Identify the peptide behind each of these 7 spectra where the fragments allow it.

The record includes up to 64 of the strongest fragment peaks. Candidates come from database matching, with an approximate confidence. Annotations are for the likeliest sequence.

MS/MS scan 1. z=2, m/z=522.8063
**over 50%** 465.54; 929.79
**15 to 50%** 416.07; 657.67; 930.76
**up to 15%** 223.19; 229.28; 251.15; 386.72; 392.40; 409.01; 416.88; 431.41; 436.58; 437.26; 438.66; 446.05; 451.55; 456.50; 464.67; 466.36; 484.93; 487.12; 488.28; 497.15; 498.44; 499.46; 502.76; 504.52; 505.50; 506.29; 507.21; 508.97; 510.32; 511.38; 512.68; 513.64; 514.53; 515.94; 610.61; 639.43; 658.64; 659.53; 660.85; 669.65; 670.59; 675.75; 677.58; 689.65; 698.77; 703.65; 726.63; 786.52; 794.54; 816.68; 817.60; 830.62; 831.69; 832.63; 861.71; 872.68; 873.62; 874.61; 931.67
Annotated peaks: -
Putative IDs: unknown

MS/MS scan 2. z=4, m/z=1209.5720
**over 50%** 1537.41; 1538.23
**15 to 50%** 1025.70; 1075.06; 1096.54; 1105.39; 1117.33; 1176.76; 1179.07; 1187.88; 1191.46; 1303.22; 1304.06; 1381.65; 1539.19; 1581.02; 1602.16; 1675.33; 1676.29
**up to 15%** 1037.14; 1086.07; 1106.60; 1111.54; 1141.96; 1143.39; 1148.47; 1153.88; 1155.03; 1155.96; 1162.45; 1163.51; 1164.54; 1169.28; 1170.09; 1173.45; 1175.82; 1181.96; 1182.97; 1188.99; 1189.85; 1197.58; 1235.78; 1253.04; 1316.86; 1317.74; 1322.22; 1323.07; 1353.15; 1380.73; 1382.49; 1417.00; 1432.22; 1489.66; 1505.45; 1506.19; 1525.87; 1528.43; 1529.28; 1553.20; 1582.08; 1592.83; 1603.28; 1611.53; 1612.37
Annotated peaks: -
Putative IDs: no confident match

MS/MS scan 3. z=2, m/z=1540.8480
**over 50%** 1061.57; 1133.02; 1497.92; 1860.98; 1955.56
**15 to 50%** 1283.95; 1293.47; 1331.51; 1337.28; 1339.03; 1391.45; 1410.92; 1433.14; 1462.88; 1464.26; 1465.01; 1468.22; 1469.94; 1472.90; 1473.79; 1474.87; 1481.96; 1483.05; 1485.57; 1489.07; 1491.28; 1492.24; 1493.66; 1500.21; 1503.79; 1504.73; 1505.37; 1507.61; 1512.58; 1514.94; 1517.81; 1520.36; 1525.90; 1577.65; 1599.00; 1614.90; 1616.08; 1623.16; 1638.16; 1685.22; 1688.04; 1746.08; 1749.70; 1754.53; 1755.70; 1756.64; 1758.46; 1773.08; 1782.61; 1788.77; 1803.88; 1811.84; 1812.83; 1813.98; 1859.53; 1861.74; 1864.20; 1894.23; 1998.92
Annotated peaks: -
Putative IDs: unassigned

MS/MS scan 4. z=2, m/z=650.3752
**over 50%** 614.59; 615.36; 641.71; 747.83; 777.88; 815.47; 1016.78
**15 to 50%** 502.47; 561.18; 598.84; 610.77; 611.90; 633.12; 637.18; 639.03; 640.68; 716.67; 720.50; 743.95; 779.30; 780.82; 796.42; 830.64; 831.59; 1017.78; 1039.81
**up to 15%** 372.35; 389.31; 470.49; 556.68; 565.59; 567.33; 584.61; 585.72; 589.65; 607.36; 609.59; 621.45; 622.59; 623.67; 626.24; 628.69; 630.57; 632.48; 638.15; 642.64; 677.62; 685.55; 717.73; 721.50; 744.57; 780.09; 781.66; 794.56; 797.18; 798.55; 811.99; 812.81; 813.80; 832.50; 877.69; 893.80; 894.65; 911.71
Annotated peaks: -
Putative IDs: not identified

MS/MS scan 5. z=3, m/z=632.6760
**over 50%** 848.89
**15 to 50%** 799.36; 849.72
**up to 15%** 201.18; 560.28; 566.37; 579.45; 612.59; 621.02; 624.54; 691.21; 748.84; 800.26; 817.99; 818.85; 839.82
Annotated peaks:
691.21,y11(2+)
748.84,y12(2+)
799.36,y13(2+)
848.89,y14(2+)
201.18,b2
818.85,b14(2+)
Putative IDs: {"TVVTDGYEEYIRPILK": "90%"}
PTMs: none
Molecular formula: C87H138N20O27
Theoretical neutral mass: 1895.0040 Da
Explained intensity: 72%
Bond coverage: 5 of 15
Source protein: Acyl-coenzyme A oxidase (SELMODRAFT_442553, D8RTZ2)
Residues: 643-658

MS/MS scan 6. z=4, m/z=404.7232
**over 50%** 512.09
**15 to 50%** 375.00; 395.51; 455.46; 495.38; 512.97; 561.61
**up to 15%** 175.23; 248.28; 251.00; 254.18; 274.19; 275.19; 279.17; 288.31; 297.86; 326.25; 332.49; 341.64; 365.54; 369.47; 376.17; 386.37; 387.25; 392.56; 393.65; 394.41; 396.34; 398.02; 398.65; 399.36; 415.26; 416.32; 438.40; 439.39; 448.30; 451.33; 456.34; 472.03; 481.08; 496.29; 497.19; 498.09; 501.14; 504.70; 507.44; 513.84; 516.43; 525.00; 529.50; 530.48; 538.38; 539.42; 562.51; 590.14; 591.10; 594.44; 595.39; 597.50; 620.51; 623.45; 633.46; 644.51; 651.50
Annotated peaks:
438.40,y4
495.38,y5
594.44,y6
455.46,b8(2+)
512.09,b9(2+)
561.61,b10(2+)
375.00,b10(3+)
590.14,b11(2+)
393.65,b11(3+)
439.39,y4 iso1
496.29,y5 iso1
595.39,y6 iso1
Putative IDs: {"HHIDHGVLLVGYGAK": "85%"}
PTMs: none
Molecular formula: C74H114N22O19
Theoretical neutral mass: 1614.8631 Da
Explained intensity: 53%
Bond coverage: 4 of 14

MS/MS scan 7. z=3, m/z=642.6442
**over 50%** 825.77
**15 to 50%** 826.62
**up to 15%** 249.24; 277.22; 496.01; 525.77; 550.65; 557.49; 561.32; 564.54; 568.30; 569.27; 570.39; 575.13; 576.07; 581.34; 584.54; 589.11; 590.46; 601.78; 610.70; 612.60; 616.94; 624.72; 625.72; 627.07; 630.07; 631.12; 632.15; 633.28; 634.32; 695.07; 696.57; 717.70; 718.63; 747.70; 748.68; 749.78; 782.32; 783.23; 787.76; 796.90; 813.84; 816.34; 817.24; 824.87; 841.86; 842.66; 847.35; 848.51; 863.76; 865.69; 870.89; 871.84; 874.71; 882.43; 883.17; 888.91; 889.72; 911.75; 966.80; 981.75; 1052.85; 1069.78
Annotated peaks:
717.70,y11(2+)
825.77,y13(2+)
590.46,b9(2+)
581.34,b9-H2O(2+)
249.24,a2
Putative IDs: {"YISEEQWGWYPRPSK": "55%"}

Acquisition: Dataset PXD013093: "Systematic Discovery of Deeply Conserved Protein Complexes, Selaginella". This one is from Selaginella moellendorffii. For digestion, trypsin was used. These spectra were measured on Orbitrap Fusion Lumos. Fragment tolerance: 0.5 m/z.